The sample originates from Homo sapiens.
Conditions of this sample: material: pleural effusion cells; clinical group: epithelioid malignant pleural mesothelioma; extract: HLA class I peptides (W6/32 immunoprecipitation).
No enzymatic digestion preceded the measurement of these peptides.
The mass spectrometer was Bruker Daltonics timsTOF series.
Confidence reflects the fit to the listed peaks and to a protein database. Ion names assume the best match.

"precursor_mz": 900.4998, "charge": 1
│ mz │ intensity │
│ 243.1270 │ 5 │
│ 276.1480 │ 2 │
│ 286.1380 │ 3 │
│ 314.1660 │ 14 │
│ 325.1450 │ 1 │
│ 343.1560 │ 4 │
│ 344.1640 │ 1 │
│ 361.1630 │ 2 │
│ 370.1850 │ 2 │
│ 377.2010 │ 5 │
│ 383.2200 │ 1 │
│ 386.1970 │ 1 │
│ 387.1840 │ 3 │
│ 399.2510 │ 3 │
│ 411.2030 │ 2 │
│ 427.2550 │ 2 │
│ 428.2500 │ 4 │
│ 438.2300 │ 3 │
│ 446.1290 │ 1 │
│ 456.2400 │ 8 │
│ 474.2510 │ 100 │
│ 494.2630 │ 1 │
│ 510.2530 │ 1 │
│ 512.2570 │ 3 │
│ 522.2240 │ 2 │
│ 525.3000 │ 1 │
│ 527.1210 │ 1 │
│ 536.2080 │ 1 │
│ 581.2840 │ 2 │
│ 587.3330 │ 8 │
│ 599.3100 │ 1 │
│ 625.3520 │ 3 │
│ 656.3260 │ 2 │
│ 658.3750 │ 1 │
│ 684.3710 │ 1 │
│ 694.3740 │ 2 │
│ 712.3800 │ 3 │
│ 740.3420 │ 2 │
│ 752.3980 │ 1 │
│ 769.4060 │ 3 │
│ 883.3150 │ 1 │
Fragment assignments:
276.15 y3 +SGL
377.20 y4 +T
474.25 y5 +P
587.33 y6 +I
658.38 y7 +A
243.13 b2 +LE
314.17 b3 +A
427.26 b4 +I
625.35 b6 +PT
712.38 b7 +S
769.41 b8 +G
456.24 y5-H2O
694.37 b7-H2O
399.25 a4
286.14 internal PTS
343.16 internal PTSG
383.22 internal AIPT
344.16 internal PTSG M+1
Proposed sequence: LEAIPTSGL (probable, 95%)
Formula: C40H69N9O14; Bond coverage: 7 of 8; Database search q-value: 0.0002; Protein: 1-acyl-sn-glycerol-3-phosphate acyltransferase beta (AGPAT2, O15120); Taxon: Homo sapiens; Order taken from the database: L1-E2